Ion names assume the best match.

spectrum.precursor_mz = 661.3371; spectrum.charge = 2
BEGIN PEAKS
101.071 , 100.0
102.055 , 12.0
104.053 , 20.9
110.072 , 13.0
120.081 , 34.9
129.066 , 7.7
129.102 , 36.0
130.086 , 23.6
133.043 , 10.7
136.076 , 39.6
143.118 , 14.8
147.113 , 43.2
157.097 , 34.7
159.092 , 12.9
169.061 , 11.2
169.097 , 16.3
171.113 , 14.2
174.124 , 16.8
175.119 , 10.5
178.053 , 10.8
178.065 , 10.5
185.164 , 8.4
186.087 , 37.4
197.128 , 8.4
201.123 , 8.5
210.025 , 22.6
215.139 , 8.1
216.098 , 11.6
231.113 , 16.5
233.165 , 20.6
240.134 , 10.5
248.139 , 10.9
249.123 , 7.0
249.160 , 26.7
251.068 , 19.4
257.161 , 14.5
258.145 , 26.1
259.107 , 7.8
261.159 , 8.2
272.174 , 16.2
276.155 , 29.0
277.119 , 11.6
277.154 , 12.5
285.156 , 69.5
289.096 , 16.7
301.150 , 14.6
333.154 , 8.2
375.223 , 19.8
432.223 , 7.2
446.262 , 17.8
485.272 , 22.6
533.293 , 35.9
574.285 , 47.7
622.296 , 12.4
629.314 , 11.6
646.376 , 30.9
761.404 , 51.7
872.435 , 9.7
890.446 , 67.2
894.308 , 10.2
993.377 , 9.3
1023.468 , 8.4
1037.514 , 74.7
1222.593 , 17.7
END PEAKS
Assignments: 147.113: y1; 276.155: y2; 375.223: y3; 446.262: y4; 533.293: y5; 646.376: y6; 761.404: y7; 890.446: y8; 1037.514: y9; 1222.593: y11; 157.097: b2; 285.156: b3; 432.223: b4; 130.086: y1-NH3; 258.145: y2-H2O; 872.435: y8-H2O; 574.285: y10-H2O++; 129.102: a2; 257.161: a3; 143.118: internal AV-CO; 171.113: internal AV; 186.087: internal GQ; 201.123: internal LS; 249.123: internal FE-CO; 259.107: internal FE-H2O; 277.119: internal FE; 333.154: internal GQF; 101.071: imm(Q); 102.055: imm(E); 120.081: imm(F)
Best candidate: VGQFEDLSAVEK
Estimated probability: 99%
Also possible: none
Modified residues: none
Elemental formula: C58H92N14O21
Theoretical neutral mass: 1320.6561 Da
Mass error: +2.6 ppm
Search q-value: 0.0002
Neutral mass: 1320.660 Da
Order taken from the database: none

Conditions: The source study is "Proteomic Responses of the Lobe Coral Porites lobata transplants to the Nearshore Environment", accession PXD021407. Sampled organism(s): Porites lobata. Reciprocal transplant experiment with lobe coral colonies from a polluted nearshore site and a less polluted offshore site, testing whether the populations are locally adapted. Fragments of three colonies per population were back- or cross-transplanted for 30 days (4 origin-by-site treatments) and the coral host proteome was compared. Enzymatic digestion was performed using trypsin. Acquired on Q Exactive with HCD.